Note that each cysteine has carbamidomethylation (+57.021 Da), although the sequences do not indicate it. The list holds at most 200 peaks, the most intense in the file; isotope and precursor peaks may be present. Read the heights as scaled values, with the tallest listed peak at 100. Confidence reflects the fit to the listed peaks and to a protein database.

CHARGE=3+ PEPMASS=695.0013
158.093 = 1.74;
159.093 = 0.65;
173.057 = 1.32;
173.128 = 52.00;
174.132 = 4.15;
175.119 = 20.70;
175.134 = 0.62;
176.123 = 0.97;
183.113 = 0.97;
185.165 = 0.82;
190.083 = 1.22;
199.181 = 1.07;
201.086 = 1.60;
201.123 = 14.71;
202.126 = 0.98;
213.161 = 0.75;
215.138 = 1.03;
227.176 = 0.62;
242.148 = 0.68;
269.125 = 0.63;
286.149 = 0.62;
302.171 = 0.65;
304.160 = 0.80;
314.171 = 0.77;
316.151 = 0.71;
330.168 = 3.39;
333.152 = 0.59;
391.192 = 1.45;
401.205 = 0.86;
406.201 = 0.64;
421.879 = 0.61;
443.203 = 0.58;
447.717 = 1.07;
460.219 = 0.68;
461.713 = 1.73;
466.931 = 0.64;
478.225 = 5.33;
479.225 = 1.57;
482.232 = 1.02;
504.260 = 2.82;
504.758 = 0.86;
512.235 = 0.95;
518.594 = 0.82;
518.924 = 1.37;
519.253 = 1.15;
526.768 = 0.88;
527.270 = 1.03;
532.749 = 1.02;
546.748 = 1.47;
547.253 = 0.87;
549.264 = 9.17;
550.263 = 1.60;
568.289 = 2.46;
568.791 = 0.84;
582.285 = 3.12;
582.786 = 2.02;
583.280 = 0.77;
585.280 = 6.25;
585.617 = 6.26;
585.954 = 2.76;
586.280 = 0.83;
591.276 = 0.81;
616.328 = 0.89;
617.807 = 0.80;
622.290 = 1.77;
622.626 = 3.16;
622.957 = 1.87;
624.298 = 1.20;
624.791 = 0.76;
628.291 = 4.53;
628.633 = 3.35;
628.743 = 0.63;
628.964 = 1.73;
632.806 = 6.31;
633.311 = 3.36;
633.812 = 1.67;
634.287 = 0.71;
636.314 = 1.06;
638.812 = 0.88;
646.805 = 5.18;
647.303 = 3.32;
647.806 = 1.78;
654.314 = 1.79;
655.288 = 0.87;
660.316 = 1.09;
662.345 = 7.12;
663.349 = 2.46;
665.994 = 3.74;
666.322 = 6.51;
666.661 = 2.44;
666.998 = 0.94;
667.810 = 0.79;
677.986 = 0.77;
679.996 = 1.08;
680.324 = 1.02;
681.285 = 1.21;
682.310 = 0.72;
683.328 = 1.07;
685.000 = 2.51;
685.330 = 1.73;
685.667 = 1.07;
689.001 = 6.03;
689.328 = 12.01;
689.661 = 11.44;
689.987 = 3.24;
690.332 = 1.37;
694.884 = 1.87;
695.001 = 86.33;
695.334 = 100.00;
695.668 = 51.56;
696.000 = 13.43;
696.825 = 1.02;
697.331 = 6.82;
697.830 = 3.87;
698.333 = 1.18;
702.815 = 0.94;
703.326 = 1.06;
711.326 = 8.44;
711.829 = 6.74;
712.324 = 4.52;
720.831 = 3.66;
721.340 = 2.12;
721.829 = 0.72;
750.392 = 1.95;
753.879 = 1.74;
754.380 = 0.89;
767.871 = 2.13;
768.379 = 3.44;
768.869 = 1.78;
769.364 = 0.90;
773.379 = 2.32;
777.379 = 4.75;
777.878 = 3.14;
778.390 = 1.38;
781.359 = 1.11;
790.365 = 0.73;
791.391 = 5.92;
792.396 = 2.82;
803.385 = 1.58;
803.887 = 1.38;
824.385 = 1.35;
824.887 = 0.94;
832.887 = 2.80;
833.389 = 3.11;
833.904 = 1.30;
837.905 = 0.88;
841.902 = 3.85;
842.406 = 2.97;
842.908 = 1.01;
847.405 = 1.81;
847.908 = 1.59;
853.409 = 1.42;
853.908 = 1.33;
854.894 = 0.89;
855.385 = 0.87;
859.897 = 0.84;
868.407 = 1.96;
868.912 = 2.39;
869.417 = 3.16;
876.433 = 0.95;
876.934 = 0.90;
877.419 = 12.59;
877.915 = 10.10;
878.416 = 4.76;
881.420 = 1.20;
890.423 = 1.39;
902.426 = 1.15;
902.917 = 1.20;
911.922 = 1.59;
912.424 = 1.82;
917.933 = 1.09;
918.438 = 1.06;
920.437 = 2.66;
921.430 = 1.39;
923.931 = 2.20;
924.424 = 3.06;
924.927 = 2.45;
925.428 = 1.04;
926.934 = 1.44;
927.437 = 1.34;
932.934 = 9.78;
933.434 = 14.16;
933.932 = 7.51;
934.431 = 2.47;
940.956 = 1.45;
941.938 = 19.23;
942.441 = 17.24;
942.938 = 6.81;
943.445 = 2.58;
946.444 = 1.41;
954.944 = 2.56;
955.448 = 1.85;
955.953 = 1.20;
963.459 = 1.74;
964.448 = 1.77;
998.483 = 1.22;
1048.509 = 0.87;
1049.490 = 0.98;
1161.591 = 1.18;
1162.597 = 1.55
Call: SLEAEILQLQEELASSER plus a calcium ion in place of two protons (+37.947 Da), site not determined, strong
Protein match: Myosin-10 (MYH10, P35580)
Position in protein: 1684-1701
Peak identities:
- 158.093: y1-NH3
- 173.128: a2
- 174.132: a2 13C
- 175.119: y1
- 175.134: a2 13C2
- 176.123: y1 13C
- 183.113: b2-H2O
- 199.181: IL-CO internal
- 201.086: EA internal
- 201.123: b2
- 202.126: b2 13C
- 227.176: IL internal
- 242.148: LQ internal
- 286.149: y2-H2O
- 302.171: a3
- 304.160: y2
- 314.171: LEA internal
- 330.168: b3
- 391.192: y3
- 401.205: b4
- 460.219: y4-H2O
- 478.225: y4
- 479.225: y4 13C
- 549.264: y5
- 550.263: y5 13C
- 585.280: y15³⁺
- 585.617: y15³⁺ 13C
- 585.954: y15³⁺ 13C2
- 636.314: y11-H2O²⁺
- 662.345: y6
- 663.349: y6 13C
- 665.994: y17³⁺
- 681.285: b6
- 689.001: precursor-H2O³⁺
- 689.328: precursor-NH3³⁺
- 689.661: precursor-NH3³⁺ 13C
- 695.001: precursor³⁺
- 695.334: precursor³⁺ 13C
- 695.668: precursor³⁺ 13C2
- 696.000: precursor³⁺ 13C3
- 773.379: y7-H2O
- 791.391: y7
- 792.396: y7 13C
- 832.887: y14-H2O²⁺
- 833.389: y14-NH3²⁺
- 841.902: y14²⁺
- 842.406: y14²⁺ 13C
- 842.908: y14²⁺ 13C2
- 868.407: y15-H2O²⁺
- 868.912: y15-NH3²⁺
- 869.417: y15-NH3²⁺ 13C
- 877.419: y15²⁺
- 877.915: y15²⁺ 13C
- 878.416: y15²⁺ 13C2
- 902.426: y8-H2O
- 920.437: y8
- 932.934: y16-H2O²⁺
- 933.434: y16-NH3²⁺
- 933.932: y16-NH3²⁺ 13C
- 934.431: y16-NH3²⁺ 13C2
- 941.938: y16²⁺
- 942.441: y16²⁺ 13C
- 942.938: y16²⁺ 13C2
- 943.445: y16²⁺ 13C3
- 998.483: y17²⁺
- 1048.509: y9
- 1161.591: y10
- 1162.597: y10 13C

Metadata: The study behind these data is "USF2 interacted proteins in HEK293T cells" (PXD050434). organism=Homo sapiens. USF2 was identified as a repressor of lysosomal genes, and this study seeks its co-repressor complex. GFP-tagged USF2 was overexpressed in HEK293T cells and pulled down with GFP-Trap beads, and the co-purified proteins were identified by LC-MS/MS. Sample conditions: strain: HEK293T; material: cells; genotype: overexpression of GFP-USF2; treatment: GFP-Trap pull-down (bait GFP-USF2); extract: GFP-Trap eluate. The proteins were cleaved with trypsin. Instrument = Orbitrap Exploris 240; fragmentation = HCD.